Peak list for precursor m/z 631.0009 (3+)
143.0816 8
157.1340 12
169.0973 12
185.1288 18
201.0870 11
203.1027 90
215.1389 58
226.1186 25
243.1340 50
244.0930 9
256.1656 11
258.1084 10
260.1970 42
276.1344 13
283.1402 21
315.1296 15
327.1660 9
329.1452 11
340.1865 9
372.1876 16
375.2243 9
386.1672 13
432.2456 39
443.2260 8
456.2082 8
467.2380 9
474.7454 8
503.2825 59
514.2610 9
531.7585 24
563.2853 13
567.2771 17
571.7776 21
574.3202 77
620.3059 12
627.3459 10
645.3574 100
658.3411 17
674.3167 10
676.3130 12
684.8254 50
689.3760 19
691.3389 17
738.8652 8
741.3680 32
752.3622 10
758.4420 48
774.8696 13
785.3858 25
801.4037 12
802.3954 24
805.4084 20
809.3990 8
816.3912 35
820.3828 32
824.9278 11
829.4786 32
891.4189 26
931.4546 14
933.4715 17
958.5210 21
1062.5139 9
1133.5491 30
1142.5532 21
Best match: IESKEAFQEALAAAGDKL - 99%
Mods: none; Formula: C83H135N21O29; Calculated mass: 1889.9735 Da; Error: +3.9 ppm; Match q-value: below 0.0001; Observed mass: 1889.981 Da; Residues the ladder does not order: I1-E2, S3-A6, K17-L18
What each peak is: internal AA 143.0816 | internal AL-CO 157.1340 | internal AL 185.1288 | internal EA 201.0870 | a2 215.1389 | b2 243.1340 | internal AGD 244.0930 | internal ALA 256.1656 | internal QE 258.1084 | y2 260.1970 | internal FQ 276.1344 | internal AAGD 315.1296 | internal QEA 329.1452 | internal AGDK 372.1876 | y3 375.2243 | y4 432.2456 | b8++ 467.2380 | y5 503.2825 | b9++ 531.7585 | b10++ 567.2771 | y6 574.3202 | y7-H2O 627.3459 | y7 645.3574 | b6 658.3411 | y8 758.4420 | b7 805.4084 | y16++ 824.9278 | y9 829.4786 | b8 933.4715 | y10 958.5210 | b9 1062.5139 | b10 1133.5491

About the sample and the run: Keep in mind that nobody digested this sample with a protease before measuring it. Instrument | Q Exactive.